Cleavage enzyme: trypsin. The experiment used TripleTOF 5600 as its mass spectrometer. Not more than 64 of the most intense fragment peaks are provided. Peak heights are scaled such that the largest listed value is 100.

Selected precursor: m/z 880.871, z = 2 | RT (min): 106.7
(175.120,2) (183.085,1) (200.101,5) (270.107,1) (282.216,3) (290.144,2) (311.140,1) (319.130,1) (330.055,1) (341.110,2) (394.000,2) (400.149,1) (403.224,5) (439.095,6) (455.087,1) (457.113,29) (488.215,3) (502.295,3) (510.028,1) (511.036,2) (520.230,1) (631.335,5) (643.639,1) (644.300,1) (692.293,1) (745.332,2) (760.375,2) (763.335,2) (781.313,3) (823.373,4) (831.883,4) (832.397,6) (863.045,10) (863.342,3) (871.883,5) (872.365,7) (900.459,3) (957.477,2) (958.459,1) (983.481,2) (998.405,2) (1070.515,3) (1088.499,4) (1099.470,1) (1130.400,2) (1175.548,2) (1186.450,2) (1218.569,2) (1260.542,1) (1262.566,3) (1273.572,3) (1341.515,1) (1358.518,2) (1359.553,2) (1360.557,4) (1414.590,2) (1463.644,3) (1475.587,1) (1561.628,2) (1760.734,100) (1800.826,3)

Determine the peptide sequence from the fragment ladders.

Charge 2+ and m/z 880.871 put the neutral mass of the precursor at 1759.727 Da.

In the y series, reading runs from the C-terminus and begins at water plus a proton (19.018):
y1 175.120: +156.102 = R
y2 290.144: +115.024 = D
y3 403.224: +113.080 = L/I
y4 502.295: +99.071 = V
y5 631.335: +129.040 = E
y6 760.375: +129.040 = E
y ion 998.405: +238.030 = unidentified residues
y ion 1099.470: +101.065 = T
y ion 1360.557: +261.087 = possibly C(+57.02) + T, or M(+15.99) + N (order not shown)
y ion 1561.628: +201.071 = possibly N + S (order not shown)
Step from the last y ion to MH+: 199.11 = possibly A + Q (order not shown)

Reading the b ions from the N-terminus, with a proton (1.007) as the start:
b2 200.101: +199.094 = possibly A + Q (order not shown)
b ion 488.215: +288.114 = possibly C(+57.02) + K (order not shown)
b ion 763.335: +275.120 = possibly F + Q, or K + M(+15.99) (order not shown)
b ion 1130.400: +367.065 = unidentified residues
b ion 1358.518: +228.118 = possibly D + L/I, or E + V (order not shown)
Step from the final b ion to the whole peptide (MH+ - H2O): 384.21 = unidentified residues

Joining the ladders at b 488.215 and y 1360.557: 87.03 = S
Joining the ladders at b 488.215 and y 1099.470: 174.06 = possibly S + S

Reading, N- to C-terminus: <gap 199.094><gap 201.071>S<gap 174.06>T<gap 238.030>EEVLDR (unresolved stretches are given as masses). Each L may be isoleucine.

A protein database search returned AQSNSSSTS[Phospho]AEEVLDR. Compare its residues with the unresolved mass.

The gap of 199.094 is AQ, calculated 199.096.
The gap of 201.071 is SN, calculated 201.075.
The gap of 174.06 is SS, calculated 174.064.
The gap of 238.030 is S[Phospho]A, calculated 238.035.
Its calculated mass is 1759.726 Da, and the precursor gives 1759.727.

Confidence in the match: high, 85%
Runners-up: AQSNSSST[Phospho]SAEEVLDR (very low, 10%)
Annotation for the leading candidate: 175.120 = y1; 200.101 = b2; 270.107 = b3-NH3; 290.144 = y2; 403.224 = y3; 488.215 = b5; 502.295 = y4; 631.335 = y5; 760.375 = y6; 763.335 = b8; 781.313 = y14²⁺; 831.883 = prec-H3PO4²⁺; 872.365 = prec-NH3²⁺; 900.459 = y8-H3PO4; 998.405 = y8; 1088.499 = y10-H3PO4; 1099.470 = y9; 1130.400 = b11; 1175.548 = y11-H3PO4; 1260.542 = b13-H3PO4; 1262.566 = y12-H3PO4; 1358.518 = b13; 1360.557 = y12; 1463.644 = y14-H3PO4; 1561.628 = y14; 1760.734 = prec